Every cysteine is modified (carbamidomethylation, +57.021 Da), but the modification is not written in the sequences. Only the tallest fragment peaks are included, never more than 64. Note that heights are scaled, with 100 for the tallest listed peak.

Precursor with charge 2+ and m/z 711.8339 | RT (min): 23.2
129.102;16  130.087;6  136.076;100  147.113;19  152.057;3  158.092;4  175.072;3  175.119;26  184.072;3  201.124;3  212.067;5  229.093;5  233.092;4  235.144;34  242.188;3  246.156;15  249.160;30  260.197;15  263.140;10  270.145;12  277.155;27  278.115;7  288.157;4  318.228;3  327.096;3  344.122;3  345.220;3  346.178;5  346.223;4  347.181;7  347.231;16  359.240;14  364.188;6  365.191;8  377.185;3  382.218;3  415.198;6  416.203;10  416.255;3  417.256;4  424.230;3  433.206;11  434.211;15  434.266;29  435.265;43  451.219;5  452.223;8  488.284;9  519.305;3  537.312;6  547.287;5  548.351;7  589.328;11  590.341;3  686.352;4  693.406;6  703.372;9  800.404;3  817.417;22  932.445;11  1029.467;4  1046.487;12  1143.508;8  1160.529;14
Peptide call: VYNNDNNTEIAR [0.99]
Mods: none
Monoisotopic mass: 1421.6535 Da
Bonds covered: 10 of 11
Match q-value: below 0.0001
Protein match: Tellurite resistance protein (terE, B4EW71)
Location: 131-142
Protein's organism: Proteus mirabilis
Residues whose order the peaks leave open: V1-Y2
Peaks accounted for: 136.076 immonium Y, 235.144 a2, 175.119 y1, 817.417 y7, 246.156 y2, 1160.529 y10, 359.240 y3, 1046.487 y9, 932.445 y8, 589.328 y5, 263.140 b2, 488.284 y4, 703.372 y6, 1143.508 y10-NH3, 278.115 int YN, 229.093 int NN, 686.352 y6-NH3, 158.092 y1-NH3, 1029.467 y9-NH3, 377.185 b3, 344.122 int NND

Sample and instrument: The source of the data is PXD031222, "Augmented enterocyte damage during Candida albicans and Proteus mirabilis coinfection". Organisms in this study: Candida albicans and Proteus mirabilis HI4320. Pellets were bead-beaten in SDS lysis buffer; supernatants were concentrated on C4 SPE. Proteins were reduced, alkylated, acetone-precipitated and digested with trypsin/LysC. Nano-LC on a 50 cm C18 column, positive ESI, Q Exactive HF data-dependent Top15 HCD, label-free. Conditions of this sample: strain: HI4320; medium: KBM cell culture medium; treatment: none (unconditioned medium); time: 5 h. Digestion of the proteins employed trypsin. Data acquired on Q Exactive HF.